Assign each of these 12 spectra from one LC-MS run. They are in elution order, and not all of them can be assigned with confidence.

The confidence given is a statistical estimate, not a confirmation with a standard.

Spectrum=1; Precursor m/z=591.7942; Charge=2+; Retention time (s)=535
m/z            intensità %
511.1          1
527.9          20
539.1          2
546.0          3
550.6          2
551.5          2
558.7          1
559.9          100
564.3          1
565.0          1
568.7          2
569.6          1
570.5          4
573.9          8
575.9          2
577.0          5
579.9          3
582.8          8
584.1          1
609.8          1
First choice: (+229.16)-M(+15.99)GPSM(+15.99)GVSR [low]
Fragment assignments: prec-H2O^2 at 582.8

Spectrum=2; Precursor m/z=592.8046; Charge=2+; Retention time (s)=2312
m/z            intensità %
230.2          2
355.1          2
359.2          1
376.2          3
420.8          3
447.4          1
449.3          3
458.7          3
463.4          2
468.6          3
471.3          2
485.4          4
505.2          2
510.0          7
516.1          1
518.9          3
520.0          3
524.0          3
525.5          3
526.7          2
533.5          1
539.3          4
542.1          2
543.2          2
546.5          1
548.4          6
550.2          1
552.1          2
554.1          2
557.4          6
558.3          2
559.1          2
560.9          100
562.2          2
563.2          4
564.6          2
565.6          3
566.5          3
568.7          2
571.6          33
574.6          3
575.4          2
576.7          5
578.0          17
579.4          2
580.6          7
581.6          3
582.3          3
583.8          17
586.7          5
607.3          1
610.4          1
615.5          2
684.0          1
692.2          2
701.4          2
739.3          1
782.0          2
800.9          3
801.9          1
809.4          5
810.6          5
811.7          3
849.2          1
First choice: (+229.16)-ELYM(+15.99)MPR [low]; alternatively (+229.16)-ELYMM(+15.99)PR [very low]
Same sequence; the site is what is uncertain.
Fragment assignments, taking the likeliest candidate: y6-NH3 at 809.4; prec-H2O^2 at 583.8

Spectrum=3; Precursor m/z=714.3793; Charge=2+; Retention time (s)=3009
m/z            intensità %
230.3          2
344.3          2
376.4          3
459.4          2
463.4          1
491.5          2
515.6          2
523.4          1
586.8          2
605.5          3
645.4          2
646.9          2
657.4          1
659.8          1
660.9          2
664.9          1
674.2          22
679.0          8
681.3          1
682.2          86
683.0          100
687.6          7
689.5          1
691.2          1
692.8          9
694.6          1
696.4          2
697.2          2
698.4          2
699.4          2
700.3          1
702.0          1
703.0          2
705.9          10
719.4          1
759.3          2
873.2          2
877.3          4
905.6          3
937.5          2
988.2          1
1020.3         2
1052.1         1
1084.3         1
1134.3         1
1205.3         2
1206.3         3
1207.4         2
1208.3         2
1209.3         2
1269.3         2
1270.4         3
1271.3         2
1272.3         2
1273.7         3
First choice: (+229.16)-NFNNWM(+15.99)K(+229.16) [fairly high]
Calculated mass: 1426.7433 Da
Fragment assignments: y1 at 376.4; b3 at 605.5; b5 at 905.6

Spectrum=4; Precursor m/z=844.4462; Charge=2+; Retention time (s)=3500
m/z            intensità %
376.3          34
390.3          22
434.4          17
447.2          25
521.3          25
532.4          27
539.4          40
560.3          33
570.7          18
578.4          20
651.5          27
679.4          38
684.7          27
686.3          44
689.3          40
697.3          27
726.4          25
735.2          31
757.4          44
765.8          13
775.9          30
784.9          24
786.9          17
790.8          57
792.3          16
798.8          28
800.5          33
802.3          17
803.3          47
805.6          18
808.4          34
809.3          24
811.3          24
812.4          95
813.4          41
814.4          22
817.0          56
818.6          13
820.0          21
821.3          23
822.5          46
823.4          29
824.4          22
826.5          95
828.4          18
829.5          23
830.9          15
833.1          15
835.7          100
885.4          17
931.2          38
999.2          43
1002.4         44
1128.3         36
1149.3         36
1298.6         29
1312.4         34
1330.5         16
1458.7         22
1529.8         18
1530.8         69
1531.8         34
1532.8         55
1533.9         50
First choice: (+229.16)-C(+57.02)GIENQAFYK(+229.16) [high]
Calculated mass: 1686.8805 Da
Fragment assignments: y1 at 376.3; y2 at 539.4; y3 at 686.3; y4 at 757.4; y5 at 885.4; y6 at 999.2; y7 at 1128.3; y9 at 1298.6; b1 at 390.3; b2 at 447.2; b3 at 560.3; b4 at 689.3; b5 at 803.3; b6 at 931.2; b7 at 1002.4; b8 at 1149.3; b9 at 1312.4; y2-H2O at 521.3; a3 at 532.4; prec-H2O^2 at 835.7

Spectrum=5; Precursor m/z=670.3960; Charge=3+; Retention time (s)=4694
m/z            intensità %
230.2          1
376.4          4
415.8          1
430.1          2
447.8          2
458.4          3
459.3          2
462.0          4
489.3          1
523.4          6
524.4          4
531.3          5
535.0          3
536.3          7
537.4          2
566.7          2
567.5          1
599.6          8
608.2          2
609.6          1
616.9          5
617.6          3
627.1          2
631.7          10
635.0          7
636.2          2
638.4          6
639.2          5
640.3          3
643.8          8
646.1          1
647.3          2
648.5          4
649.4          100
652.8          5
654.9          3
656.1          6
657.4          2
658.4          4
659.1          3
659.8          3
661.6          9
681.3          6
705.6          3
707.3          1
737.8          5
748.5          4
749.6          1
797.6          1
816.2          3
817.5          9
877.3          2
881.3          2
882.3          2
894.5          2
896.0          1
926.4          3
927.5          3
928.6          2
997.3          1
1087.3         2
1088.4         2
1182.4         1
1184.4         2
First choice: (+229.16)-K(+229.16)M(+15.99)STPIEVLC(+57.02)K(+229.16) [high]
Calculated mass: 2008.1669 Da
Fragment assignments: y1 at 376.4; y2 at 536.3; y3 at 649.4; y4 at 748.5; y9^2 at 638.4; b4^2 at 462.0; b7^2 at 631.7; b10^2 at 817.5; y2 13C at 537.4; y4 13C at 749.6

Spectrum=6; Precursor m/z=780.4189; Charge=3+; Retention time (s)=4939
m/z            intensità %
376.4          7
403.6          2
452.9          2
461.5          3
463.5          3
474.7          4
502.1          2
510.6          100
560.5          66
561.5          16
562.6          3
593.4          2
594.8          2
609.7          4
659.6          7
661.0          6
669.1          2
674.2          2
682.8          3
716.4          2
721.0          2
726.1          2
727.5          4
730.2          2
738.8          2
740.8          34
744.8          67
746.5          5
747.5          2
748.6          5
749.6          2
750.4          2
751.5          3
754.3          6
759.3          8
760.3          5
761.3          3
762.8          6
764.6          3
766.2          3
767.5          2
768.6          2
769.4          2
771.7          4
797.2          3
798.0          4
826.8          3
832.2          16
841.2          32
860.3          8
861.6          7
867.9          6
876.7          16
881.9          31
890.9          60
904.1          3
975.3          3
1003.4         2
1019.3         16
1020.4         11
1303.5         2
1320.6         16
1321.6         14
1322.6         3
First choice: (+229.16)-RAFNSVDPTFDNSVPSK(+229.16) [high]
Calculated mass: 2338.2323 Da
Fragment assignments: y1 at 376.4; y2 at 463.5; y3 at 560.5; y4 at 659.6; y5 at 746.5; y10 at 1320.6; y10^2 at 661.0; b7 at 1019.3; b7^2 at 510.6; b11^2 at 740.8; b13^2 at 841.2; b14^2 at 890.9; b13-H2O^2 at 832.2; a6 at 876.7; y12-H2O^2 or y12-NH3^2 at 759.3; b14-H2O^2 or b14-NH3^2 at 881.9; y3 13C at 561.5; y5 13C at 747.5; b7 13C at 1020.4; y10 13C at 1321.6

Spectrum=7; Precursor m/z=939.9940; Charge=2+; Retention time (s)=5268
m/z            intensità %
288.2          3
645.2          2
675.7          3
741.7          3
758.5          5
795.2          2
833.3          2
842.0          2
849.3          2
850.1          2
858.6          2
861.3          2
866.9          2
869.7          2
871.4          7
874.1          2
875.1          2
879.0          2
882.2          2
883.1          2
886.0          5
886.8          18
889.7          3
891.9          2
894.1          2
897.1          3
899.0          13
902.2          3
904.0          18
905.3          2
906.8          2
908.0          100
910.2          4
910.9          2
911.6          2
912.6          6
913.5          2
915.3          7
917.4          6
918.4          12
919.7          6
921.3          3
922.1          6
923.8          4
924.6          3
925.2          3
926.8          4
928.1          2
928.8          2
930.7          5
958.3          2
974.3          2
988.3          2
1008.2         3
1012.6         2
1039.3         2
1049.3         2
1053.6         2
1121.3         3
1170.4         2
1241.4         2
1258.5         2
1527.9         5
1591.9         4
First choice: (+229.16)-DTQALLSATQAM(+15.99)DLR [high]
Calculated mass: 1877.9720 Da
Fragment assignments: y2 at 288.2; y8 at 921.3; y9 at 1008.2; y10 at 1121.3; b4 at 645.2; b5 at 758.5; b6 at 871.4

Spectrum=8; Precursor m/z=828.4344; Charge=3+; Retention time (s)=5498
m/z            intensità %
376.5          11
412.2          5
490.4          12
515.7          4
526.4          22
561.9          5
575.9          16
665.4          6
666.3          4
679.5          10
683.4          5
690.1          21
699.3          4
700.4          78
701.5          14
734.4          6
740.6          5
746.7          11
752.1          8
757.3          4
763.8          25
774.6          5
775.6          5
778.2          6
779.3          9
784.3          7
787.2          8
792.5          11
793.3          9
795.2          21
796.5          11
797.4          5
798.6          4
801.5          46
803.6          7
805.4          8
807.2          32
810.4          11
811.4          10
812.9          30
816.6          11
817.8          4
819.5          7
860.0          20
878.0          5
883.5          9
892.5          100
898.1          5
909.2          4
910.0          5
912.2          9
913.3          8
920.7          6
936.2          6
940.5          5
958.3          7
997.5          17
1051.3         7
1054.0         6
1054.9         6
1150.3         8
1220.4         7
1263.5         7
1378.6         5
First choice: (+229.16)-EHQQALDVLDM(+15.99)EEPINK(+229.16) [high]
Calculated mass: 2482.2779 Da
Fragment assignments: y1 at 376.5; y2 at 490.4; y4 at 700.4; y11^2 at 774.6; b5^2 at 412.2; b7^2 at 526.4; b8^2 at 575.9; b10 at 1378.6; b10^2 at 690.1; b11^2 at 763.8; b13^2 at 892.5; b15^2 at 997.5; y4-NH3 at 683.4; y6-H2O at 940.5; b4-H2O at 734.4; b5-H2O at 805.4; b13-H2O^2 at 883.5; y4 13C at 701.5

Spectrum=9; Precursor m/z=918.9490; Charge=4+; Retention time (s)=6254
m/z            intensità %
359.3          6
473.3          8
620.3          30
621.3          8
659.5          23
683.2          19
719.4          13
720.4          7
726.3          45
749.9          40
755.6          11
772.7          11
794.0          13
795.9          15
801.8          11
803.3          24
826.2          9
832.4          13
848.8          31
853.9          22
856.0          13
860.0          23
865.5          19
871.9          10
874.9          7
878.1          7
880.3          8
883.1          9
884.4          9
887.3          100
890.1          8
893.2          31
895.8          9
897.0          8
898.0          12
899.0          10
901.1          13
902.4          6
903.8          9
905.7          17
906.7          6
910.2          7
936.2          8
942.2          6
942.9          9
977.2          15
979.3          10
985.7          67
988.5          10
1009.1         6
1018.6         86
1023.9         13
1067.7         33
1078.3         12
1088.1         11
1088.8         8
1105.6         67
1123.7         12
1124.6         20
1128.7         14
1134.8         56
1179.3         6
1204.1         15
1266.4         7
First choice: (+229.16)-K(+229.16)NIIEATHM(+15.99)YDNAAEAC(+57.02)STTEEVFNSPR [high]
Calculated mass: 3671.7602 Da
Fragment assignments: y3 at 359.3; y4 at 473.3; y5 at 620.3; y6 at 719.4; y8 at 977.2; y9 at 1078.3; y11 at 1266.4; y17^2 at 942.2; b13^2 at 988.5; b15^2 at 1088.8; b15^3 at 726.3; b17^2 at 1204.1; b17^3 at 803.3; b18^3 at 832.4; b22^3 at 985.7; b23^3 at 1018.6; b24^3 at 1067.7; b25^3 at 1105.6; b26^3 at 1134.8; y5 13C at 621.3; y6 13C at 720.4

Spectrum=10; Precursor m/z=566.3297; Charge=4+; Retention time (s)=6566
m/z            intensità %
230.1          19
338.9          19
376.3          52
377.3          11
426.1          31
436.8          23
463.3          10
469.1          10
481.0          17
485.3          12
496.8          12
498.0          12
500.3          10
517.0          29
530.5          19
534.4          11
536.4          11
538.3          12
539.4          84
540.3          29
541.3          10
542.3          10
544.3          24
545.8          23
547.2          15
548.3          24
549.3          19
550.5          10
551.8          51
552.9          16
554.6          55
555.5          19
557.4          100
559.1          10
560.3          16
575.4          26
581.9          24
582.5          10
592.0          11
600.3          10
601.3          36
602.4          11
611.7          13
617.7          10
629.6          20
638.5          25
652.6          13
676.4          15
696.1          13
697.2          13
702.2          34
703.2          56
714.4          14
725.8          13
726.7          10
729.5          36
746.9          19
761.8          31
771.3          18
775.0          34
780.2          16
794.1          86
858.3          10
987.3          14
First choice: (+229.16)-IEELGSELK(+229.16)EHYK(+229.16) [high]
Calculated mass: 2261.2876 Da
Fragment assignments: y1 at 376.3; y2 at 539.4; y3 at 676.4; y3^2 at 338.9; y6^2 at 638.5; y6^3 at 426.1; y7^2 at 703.2; y9^2 at 775.0; y10^3 at 554.6; b3 at 601.3; b4 at 714.4; b6 at 858.3; b9^2 at 729.5; b10^2 at 794.1; y1 13C at 377.3; y2 13C at 540.3; b3 13C at 602.4

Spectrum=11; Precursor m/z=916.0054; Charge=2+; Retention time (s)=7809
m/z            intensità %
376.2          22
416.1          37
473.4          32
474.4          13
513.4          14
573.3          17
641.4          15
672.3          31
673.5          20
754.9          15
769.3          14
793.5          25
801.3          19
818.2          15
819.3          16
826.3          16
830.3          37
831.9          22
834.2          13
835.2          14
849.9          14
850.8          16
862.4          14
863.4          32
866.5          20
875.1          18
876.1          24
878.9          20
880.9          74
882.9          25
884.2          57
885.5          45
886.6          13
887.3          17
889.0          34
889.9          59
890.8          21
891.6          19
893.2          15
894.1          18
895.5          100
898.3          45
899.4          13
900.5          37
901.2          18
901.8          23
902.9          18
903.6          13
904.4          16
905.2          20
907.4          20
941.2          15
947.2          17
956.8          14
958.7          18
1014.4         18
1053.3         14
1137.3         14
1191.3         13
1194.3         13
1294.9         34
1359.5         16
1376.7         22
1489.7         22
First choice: (+229.16)-LEALLDEC(+57.02)ANPK(+229.16) [fairly high]
Calculated mass: 1829.9963 Da
Fragment assignments: y1 at 376.2; y2 at 473.4; y5 at 818.2; y10 at 1359.5; b5 at 769.3; y4-NH3 at 641.4; y5-NH3 at 801.3; b6-H2O at 866.5

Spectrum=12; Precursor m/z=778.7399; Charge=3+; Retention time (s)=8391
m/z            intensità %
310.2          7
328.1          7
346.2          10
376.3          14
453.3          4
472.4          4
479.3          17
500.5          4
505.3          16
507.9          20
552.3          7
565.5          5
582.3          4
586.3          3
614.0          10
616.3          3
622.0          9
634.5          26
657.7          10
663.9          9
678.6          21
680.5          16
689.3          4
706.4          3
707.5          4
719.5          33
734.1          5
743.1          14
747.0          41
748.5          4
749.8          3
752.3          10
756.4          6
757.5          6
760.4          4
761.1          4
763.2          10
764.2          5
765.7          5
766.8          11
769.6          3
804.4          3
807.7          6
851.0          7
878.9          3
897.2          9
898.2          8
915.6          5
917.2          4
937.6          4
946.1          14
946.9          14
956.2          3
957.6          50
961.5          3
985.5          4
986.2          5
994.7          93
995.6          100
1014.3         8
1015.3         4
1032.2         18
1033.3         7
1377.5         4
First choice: (+42.01)-SSEPPPPYPGGPTAPLLEEK(+229.16) [high]
Calculated mass: 2333.1994 Da
Fragment assignments: y1 at 376.3; y2 at 505.3; y3 at 634.5; y6 at 957.6; y6^2 at 479.3; y8^2 at 565.5; y9^2 at 614.0; y12^2 at 719.5; y16^2 at 946.9; b3 at 346.2; b8 at 897.2; b9 at 994.7; b14 at 1377.5; b14^2 at 689.3; b17^2 at 851.0; b18^2 at 915.6; y3-H2O at 616.3; b3-H2O at 328.1; b14-H2O^2 at 680.5; a7 at 706.4

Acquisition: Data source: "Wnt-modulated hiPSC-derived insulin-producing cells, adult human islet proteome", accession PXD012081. Material from Homo sapiens was analysed. Sample conditions: run type: fraction series; material: hiPSC-derived pancreatic endocrine cells and adult pancreatic islets (mixed in TMT pool); extract: basic pH reversed-phase peptide fraction. The protein sample was treated with trypsin for digestion. Instrument: Orbitrap Fusion; fragmentation: CID. The fragment scans are low resolution (about ±0.5 m/z).